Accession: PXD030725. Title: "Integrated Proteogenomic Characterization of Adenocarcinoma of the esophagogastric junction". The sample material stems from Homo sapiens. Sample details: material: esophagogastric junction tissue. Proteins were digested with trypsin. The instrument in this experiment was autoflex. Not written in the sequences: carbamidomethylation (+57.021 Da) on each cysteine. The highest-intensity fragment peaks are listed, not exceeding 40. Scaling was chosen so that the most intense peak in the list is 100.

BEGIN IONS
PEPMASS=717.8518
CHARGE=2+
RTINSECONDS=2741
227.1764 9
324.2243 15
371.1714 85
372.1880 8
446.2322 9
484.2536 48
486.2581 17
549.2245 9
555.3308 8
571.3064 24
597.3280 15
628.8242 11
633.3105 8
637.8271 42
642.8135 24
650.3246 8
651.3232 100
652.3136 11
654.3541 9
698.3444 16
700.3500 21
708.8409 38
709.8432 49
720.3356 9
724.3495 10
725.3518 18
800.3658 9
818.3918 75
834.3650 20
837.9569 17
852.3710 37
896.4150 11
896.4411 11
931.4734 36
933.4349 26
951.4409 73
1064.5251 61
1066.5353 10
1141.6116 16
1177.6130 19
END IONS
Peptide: CPLLVDSEGW[+31.9898]VK
Certainty: 85%
Modified residues: dioxidation on W10; Chemical formula: C63H99N15O21S; Precursor mass error: +2.1 ppm; Source protein: Polymeric immunoglobulin receptor (PIGR, P01833); Residues: 395-406; Neutral mass: 1433.689 Da; Residues whose order the peaks leave open: E8-K12
Peak assignments:
650.32: y5+
852.37: y7+
951.44: y8+
1064.53: y9+
1177.61: y10+
637.83: y11++
371.17: b3+
484.25: b4+
698.34: b6+
834.37: y7-H2O+
933.43: y8-H2O+
628.82: y11-H2O++
896.42: b8-H2O+
708.84: parent-H2O++
227.18: internal LL
324.22: internal PLL